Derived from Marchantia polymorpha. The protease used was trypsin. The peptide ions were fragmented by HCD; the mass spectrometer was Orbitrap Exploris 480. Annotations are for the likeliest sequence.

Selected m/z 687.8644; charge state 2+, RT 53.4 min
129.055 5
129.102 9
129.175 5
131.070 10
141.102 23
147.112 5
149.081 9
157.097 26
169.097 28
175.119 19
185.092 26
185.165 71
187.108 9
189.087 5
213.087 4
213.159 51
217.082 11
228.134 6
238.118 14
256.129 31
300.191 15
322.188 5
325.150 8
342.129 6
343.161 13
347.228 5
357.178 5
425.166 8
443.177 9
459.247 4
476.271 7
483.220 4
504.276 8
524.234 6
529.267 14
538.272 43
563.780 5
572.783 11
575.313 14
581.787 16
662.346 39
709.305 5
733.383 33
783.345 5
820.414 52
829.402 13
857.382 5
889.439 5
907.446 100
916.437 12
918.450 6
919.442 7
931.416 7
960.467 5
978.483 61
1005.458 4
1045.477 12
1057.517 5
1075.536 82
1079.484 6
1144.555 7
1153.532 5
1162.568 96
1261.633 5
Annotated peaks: y1 +R = 175.119, y4 +SLE = 504.276, y5 +A = 575.313, y6 +S = 662.346, y7 +A = 733.383, y8 +S = 820.414, y9 +S = 907.446, y10 +A = 978.483, y11 +P = 1075.536, y11^2+ = 538.272, y12 +S = 1162.568, y12^2+ = 581.787, y13 +V = 1261.633, b2 +IV = 213.159, b3 +S = 300.191, y9-18 = 889.439, y10-18 = 960.467, y11-18 = 1057.517, y11-18^2+ = 529.267, y12-18 = 1144.555, y12-18^2+ = 572.783, a2 = 185.165, internal PA-28 = 141.102, internal SP-28 = 157.097, internal PA = 169.097, internal SP = 185.092, internal VS = 187.108, internal SPA-18 = 238.118, internal SPA = 256.129, internal SPAS = 343.161
Putative IDs: {"IVSPASSASASLER": "99%"}
Mods: none
Molecular formula: C57H99N17O22
Calculated monoisotopic mass: 1373.7151 Da
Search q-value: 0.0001
Measured neutral mass: 1373.714 Da